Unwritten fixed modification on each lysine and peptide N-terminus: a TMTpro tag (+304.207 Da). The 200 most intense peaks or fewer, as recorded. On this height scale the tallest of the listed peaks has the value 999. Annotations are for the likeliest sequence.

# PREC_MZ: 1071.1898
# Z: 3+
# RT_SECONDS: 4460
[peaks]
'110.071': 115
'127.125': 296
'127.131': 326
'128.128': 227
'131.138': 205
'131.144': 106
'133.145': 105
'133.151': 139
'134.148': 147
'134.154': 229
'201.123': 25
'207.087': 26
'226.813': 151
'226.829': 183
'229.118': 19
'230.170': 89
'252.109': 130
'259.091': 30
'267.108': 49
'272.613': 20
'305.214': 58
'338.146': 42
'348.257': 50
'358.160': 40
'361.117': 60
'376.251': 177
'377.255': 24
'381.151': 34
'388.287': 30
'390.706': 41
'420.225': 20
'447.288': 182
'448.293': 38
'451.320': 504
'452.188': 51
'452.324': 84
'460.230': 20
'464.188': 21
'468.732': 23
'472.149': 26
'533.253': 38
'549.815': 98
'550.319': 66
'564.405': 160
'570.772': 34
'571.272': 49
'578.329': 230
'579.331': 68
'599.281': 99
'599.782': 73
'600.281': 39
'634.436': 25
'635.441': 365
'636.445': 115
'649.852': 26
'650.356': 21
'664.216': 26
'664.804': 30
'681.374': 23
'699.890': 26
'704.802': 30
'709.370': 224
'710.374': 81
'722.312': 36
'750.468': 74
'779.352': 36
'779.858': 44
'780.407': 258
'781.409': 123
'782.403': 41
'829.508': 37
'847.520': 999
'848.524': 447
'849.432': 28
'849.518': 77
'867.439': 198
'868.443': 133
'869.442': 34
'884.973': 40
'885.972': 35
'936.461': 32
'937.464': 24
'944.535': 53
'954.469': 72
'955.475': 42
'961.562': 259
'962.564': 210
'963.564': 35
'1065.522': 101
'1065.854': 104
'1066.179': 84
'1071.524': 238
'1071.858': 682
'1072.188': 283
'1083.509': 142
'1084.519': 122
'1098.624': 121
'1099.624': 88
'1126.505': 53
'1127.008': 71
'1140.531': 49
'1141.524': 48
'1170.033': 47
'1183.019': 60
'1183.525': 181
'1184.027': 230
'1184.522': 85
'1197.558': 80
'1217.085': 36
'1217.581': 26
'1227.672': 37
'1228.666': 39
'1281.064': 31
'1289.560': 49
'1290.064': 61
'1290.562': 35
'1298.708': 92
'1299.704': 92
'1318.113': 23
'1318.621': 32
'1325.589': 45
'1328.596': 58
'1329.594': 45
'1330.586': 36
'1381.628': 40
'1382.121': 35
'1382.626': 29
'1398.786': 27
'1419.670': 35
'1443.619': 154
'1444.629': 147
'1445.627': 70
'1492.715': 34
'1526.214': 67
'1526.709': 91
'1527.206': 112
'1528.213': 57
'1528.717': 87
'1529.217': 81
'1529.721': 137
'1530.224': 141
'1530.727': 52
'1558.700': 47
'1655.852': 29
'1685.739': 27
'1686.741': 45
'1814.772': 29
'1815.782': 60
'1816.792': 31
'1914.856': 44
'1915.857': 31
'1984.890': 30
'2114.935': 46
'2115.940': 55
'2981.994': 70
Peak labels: 451.32: y1 | 564.41: y2 | 635.44: y3 | 750.47: y4 | 847.52: y5 | 961.56: y6 | 1098.62: y7 | 549.82: y7++ | 1227.67: y8 | 1298.71: y9 | 649.85: y9++ | 1655.85: y12 | 884.97: y13++ | 376.25: b1 | 447.29: b2 | 578.33: b3 | 709.37: b4 | 780.41: b5 | 867.44: b6 | 954.47: b7 | 1083.51: b8 | 1140.53: b9 | 1197.56: b10 | 1328.60: b11 | 1443.62: b12 | 1685.74: b14 | 1984.89: b17 | 1183.02: b20++ | 829.51: y5-H2O | 944.54: y6-NH3 | 849.43: b6-H2O | 936.46: b7-H2O | 348.26: a1 | 681.37: a4 | 1065.52: parent-NH3+++ | 201.12: internal DI-CO | 229.12: internal DI | 252.11: internal HN | 259.09: internal EE | 267.11: internal EH | 338.15: internal AEH | 358.16: internal DIE | 361.12: internal GGMD | 381.15: internal EHN | 452.19: internal AEHN | 464.19: internal HNPD | 110.07: imm(H) | 305.21: cleaved tag | 127.13: reporter | 127.13: reporter | 128.13: reporter | 131.14: reporter | 131.14: reporter | 133.15: reporter | 133.15: reporter | 134.15: reporter | 134.15: reporter | 377.26: b1 13C | 448.29: b2 13C | 452.32: y1 13C | 550.32: y7++ 13C | 579.33: b3 13C | 636.45: y3 13C | 650.36: y9++ 13C | 710.37: b4 13C | 781.41: b5 13C | 848.52: y5 13C | 868.44: b6 13C | 869.44: b6 13C2 | 937.46: b7-H2O 13C | 955.48: b7 13C | 962.56: y6 13C | 963.56: y6 13C2 | 1065.85: parent-NH3+++ 13C | 1066.18: parent-NH3+++ 13C2 | 1084.52: b8 13C | 1099.62: y7 13C | 1141.52: b9 13C | 1228.67: y8 13C | 1299.70: y9 13C | 1329.59: b11 13C | 1330.59: b11 13C2 | 1444.63: b12 13C | 1445.63: b12 13C2 | 1686.74: b14 13C
Best hit: AAMMASSEGGMDIEEVAEHNPDAIK
Match confidence: confident
Chemical formula: C122[13C]14H221N31[15N]4O47S3 | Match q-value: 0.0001 | Protein match: Succinate--CoA ligase [ADP-forming] subunit beta (sucC, Q6MGW1) | Precursor neutral mass: 3210.548 Da | Stretches of unproven order: E15-V16

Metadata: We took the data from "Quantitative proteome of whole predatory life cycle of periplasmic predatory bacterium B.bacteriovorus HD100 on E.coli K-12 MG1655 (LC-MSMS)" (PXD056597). Biological source: Bdellovibrio bacteriovorus HD100. Sample conditions: strain: HD100 and K-12 MG1655; material: cell pellet; genotype: wild type; medium: Ca/HEPES buffer. Peptides were generated by digestion with trypsin. Measurements were performed with Orbitrap Fusion Lumos as the instrument.